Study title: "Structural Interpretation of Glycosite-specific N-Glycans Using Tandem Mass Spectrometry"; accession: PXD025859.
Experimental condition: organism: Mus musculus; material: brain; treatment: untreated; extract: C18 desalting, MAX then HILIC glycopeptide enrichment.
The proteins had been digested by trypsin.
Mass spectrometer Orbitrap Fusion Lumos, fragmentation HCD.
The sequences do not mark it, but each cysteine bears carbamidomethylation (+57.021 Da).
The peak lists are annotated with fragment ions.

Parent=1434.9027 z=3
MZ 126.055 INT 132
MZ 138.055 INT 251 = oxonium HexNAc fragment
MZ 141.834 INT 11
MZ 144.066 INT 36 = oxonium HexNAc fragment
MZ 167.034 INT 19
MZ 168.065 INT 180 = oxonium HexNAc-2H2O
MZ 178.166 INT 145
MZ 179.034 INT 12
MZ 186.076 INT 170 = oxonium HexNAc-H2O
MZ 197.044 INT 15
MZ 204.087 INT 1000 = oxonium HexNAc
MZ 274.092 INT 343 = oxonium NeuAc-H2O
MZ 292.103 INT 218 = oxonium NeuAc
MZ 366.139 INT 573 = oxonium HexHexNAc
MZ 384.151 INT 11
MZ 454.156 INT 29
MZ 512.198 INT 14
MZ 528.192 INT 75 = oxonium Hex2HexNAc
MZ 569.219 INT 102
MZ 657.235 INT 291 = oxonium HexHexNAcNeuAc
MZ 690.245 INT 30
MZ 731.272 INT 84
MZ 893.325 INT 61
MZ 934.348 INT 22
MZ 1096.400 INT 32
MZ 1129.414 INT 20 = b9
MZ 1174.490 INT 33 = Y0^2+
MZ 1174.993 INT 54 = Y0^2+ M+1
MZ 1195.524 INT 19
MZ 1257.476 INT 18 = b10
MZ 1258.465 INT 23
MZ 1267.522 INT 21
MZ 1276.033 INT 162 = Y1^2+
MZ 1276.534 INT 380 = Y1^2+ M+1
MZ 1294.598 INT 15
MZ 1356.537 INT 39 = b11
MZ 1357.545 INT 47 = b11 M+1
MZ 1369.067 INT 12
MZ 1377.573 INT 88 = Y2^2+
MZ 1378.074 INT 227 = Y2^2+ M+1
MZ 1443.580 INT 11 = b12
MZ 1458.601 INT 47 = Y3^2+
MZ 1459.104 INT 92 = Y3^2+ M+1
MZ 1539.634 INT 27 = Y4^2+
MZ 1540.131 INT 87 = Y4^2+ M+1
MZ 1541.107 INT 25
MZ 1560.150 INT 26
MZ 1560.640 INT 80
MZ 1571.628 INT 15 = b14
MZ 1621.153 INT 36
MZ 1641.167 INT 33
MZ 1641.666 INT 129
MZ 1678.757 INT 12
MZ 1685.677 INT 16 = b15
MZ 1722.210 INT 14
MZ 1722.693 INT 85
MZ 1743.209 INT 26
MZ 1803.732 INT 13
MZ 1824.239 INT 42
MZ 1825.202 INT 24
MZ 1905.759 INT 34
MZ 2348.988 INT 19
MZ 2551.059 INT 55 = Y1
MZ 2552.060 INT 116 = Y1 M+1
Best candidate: DEGDYFCELQVSGANPMSSNK carrying about 1955 Da of N-glycan of unsettled composition
Est. probability: 0.90
Also possible: none found
Precursor neutral mass: 4301.686 Da